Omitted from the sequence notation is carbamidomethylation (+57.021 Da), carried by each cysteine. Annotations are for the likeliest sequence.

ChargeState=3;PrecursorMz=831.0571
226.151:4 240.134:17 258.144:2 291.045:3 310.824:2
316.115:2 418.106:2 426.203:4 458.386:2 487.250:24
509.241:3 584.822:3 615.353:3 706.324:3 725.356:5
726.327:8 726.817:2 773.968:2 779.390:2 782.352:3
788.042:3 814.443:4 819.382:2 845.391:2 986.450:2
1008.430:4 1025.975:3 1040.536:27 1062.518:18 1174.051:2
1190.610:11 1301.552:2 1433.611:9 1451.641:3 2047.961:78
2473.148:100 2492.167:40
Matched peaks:
ion	m/z
y(4)	487.250
y(5)	615.353
y(7)	814.443
y(9)	1040.536
y(10)^2	584.822
y(13)^2	725.356
y(18)	2047.961
y(21)^3	788.042
b(3)	316.115
b(13)	1451.641
b(13)^2	726.327
y(2)-H2O	258.144
y(15)-NH3^2	845.391
b(4)-H2O	426.203
b(13)-H2O	1433.611
Peptide matches:
* EGEKPDEKESGDKPEAQKPNEK, carrying a sodium ion in place of a proton (+21.982 Da) at an undetermined site 40%
Neutral mass: 2490.149 Da

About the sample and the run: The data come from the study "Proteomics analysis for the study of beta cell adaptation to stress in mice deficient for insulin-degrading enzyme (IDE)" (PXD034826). Material from Mus musculus was analysed. The proteins were cleaved with trypsin. The instrument in this experiment was timsTOF. Where isotope peaks gave a fragment's charge, it was converted to its singly charged m/z.